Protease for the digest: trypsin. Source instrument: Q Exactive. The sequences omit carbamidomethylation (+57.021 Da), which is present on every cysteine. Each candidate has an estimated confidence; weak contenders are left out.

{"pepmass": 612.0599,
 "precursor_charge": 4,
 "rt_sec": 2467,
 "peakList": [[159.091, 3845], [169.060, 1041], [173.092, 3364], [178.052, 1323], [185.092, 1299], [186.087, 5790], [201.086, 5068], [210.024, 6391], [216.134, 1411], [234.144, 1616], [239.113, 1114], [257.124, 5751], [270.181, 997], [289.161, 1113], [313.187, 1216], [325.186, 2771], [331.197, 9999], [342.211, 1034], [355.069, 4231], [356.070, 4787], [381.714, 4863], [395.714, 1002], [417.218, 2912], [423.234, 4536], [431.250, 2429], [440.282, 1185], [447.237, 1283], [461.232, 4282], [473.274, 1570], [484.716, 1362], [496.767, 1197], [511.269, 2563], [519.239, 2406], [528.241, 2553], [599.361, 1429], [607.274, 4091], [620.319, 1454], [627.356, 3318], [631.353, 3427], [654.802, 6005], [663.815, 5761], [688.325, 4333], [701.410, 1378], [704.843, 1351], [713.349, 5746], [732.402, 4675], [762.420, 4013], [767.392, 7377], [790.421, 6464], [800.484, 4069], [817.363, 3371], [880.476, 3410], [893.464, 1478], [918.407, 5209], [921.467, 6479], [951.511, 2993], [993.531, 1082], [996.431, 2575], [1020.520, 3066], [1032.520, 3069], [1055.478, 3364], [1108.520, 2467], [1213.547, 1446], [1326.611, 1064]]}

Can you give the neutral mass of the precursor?
Result 2444.210 Da; calc: (m/z − 1.00728) × 4.

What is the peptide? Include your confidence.
SKRPSAYMVVLGTHTEGGNEPSK
Conf.: near certain

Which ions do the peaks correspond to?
[(331.20, "y3"), (921.47, "b8"), (790.42, "b7"), (663.82, "y13^2"), (713.35, "y14^2"), (918.41, "y9"), (688.33, "y7"), (461.23, "b8^2"), (607.27, "y12^2"), (762.42, "a7"), (817.36, "y8"), (1055.48, "y10"), (627.36, "b6"), (1020.52, "b9"), (528.24, "y10^2"), (519.24, "y10-H2O^2"), (234.14, "y2"), (893.46, "a8"), (1213.55, "y12"), (599.36, "a6"), (216.13, "b2"), (704.84, "y14-NH3^2"), (185.09, "internal PS"), (313.19, "y3-H2O"), (239.11, "internal TH"), (1326.61, "y13"), (395.71, "b7^2"), (270.18, "internal VLG")]

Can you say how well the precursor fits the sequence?
Error in ppm: -0.5 (calculated m/z 612.0602).

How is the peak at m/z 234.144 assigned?
m/z: 234.144 | Ion: y2 | Description: the last 2 residues (SK), charge 1+

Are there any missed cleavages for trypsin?
Yes, 1: after K2.